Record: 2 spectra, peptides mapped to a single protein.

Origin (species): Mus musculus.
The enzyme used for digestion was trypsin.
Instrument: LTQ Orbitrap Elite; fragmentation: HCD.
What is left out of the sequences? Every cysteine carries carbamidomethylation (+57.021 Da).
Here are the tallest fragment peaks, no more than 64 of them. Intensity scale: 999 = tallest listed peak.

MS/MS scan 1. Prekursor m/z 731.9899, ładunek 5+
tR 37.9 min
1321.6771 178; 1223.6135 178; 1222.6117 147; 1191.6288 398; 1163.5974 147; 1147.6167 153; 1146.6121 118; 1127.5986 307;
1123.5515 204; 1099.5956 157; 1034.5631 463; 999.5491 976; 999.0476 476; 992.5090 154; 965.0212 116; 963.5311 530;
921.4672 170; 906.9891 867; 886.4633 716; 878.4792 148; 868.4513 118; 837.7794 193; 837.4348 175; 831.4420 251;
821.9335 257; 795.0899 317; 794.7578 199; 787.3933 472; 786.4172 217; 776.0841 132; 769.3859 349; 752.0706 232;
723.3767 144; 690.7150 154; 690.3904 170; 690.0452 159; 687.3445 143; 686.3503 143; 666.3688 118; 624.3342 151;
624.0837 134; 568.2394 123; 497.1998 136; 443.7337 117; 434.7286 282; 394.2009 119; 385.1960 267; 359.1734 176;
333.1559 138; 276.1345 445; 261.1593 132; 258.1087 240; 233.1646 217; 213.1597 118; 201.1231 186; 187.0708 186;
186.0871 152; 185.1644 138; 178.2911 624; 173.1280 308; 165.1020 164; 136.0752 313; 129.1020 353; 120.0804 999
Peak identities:
- 921.47: y8
- 992.51: y9 +A
- 1123.55: y10 +M
- 1222.61: y11 +V
- 1321.68: y12 +V
- 786.42: y14(2+) +HL
- 821.93: y15(2+) +A
- 878.48: y16(2+) +I
- 906.99: y17(2+) +G
- 963.53: y18(2+) +L
- 999.05: y19(2+) +A
- 666.37: y19(3+)
- 1034.56: y20(2+) +A
- 690.05: y20(3+)
- 1127.60: y22(2+) +GE
- 752.07: y22(3+)
- 1191.63: y24(2+) +GA
- 794.76: y24(3+)
- 837.43: y25(3+) +Q
- 686.35: b6
- 787.39: b7 +T
- 394.20: b7(2+)
- 886.46: b8 +V
- 443.73: b8(2+)
- 999.55: b9 +L
- 1146.61: b10 +F
- 129.10: y1-18
- 769.39: b7-18
- 385.20: b7-18(2+)
- 868.45: b8-18
- 434.73: b8-18(2+)
- 173.13: int. LS-28
- 185.16: int. VL-28
- 186.09: int. QG
- 187.07: int. GE
- 201.12: int. LS
- 213.16: int. VL
- 233.16: int. LF-28
- 258.11: int. AGE
- 261.16: int. LF
- 276.13: int. FQ
- 333.16: int. FQG
- 120.08: imm. F
- 795.09: y24(3+) 13C
- 1147.62: b10 13C
- 1223.61: y11 13C
Peptide call: NKLSDQTVLFQGAGEAALGIAHLVVMAMEKEGLSK
Assignment confidence: 0.99

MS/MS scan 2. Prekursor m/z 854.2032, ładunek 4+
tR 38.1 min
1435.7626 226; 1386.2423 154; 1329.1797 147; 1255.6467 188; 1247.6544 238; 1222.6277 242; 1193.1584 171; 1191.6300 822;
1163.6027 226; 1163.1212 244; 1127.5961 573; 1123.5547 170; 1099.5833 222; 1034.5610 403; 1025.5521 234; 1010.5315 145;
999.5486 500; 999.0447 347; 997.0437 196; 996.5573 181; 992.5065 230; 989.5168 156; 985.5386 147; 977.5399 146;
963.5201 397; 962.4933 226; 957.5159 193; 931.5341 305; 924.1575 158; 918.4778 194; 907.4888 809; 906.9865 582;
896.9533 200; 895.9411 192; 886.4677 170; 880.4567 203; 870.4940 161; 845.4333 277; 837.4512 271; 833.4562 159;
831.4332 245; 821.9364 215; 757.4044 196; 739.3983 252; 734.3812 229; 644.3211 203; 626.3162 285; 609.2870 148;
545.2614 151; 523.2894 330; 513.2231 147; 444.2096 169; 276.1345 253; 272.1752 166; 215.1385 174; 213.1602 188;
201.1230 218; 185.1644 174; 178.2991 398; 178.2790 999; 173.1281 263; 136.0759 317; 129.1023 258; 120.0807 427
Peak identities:
- 992.51: y9
- 1123.55: y10 +M
- 1222.63: y11 +V
- 821.94: y15(2+)
- 906.99: y17(2+) +GI
- 963.52: y18(2+) +L
- 999.04: y19(2+) +A
- 1034.56: y20(2+) +A
- 1127.60: y22(2+) +GE
- 1163.12: y23(2+) +A
- 1191.63: y24(2+) +G
- 1255.65: y25(2+) +Q
- 837.45: y25(3+)
- 1329.18: y26(2+) +F
- 886.47: y26(3+)
- 924.16: y27(3+) +L
- 201.12: b2 +LS
- 444.21: b4 +DQ
- 545.26: b5 +T
- 644.32: b6 +V
- 757.40: b7 +L
- 129.10: y1-18
- 1025.55: y20-18(2+)
- 626.32: b6-18
- 739.40: b7-18
- 173.13: a2
- 185.16: int. VL-28
- 213.16: int. VL
- 276.13: int. FQ
- 120.08: imm. F
- 907.49: y17(2+) 13C
- 999.55: y19(2+) 13C
Peptide call: LSDQTVLFQGAGEAALGIAHLVVMAMEKEGLSK
Assignment confidence: 0.99

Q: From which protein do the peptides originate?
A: NADP-dependent malic enzyme (Me1, P06801).

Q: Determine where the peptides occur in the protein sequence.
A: NKLSDQTVLFQGAGEAALGIAHLVVMAMEKEGLSK (290-324), LSDQTVLFQGAGEAALGIAHLVVMAMEKEGLSK (292-324).

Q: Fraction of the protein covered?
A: In residues: 35 of 572, or 6%.